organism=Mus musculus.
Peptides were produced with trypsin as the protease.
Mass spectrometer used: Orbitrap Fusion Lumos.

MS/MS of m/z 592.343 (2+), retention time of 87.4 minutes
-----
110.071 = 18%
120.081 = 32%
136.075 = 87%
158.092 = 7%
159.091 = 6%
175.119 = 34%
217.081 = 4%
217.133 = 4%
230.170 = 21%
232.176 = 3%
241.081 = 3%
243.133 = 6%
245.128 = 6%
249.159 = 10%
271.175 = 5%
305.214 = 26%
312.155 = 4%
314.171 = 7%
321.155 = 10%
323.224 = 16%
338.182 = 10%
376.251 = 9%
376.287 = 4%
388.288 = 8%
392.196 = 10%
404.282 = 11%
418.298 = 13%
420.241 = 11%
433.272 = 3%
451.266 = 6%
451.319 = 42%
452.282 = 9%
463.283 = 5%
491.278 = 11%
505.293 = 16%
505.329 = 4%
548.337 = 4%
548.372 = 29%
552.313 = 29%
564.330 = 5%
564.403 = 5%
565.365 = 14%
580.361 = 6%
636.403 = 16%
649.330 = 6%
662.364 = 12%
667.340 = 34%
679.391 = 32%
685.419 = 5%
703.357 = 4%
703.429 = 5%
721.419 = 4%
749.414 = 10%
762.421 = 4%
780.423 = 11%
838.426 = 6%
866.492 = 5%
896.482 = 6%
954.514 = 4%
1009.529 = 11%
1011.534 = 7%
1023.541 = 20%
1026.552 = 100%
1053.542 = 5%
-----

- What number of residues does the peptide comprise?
  7 residues.

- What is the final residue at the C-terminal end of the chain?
  Arginine, symbol R.

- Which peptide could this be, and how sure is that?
  (+304.21)-AEPFFIR
Conf.: 95%

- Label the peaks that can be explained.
  m/z 175.119: y1
m/z 679.391: y5
m/z 120.081: Imm-F
m/z 305.214: cleaved tag
m/z 505.293: b2
m/z 662.364: y5-NH3
m/z 749.414: b4
m/z 376.251: b1
m/z 158.092: y1-NH3
m/z 896.482: b5
m/z 271.175: y2-NH3
m/z 564.330: y4-H2O
m/z 721.419: a4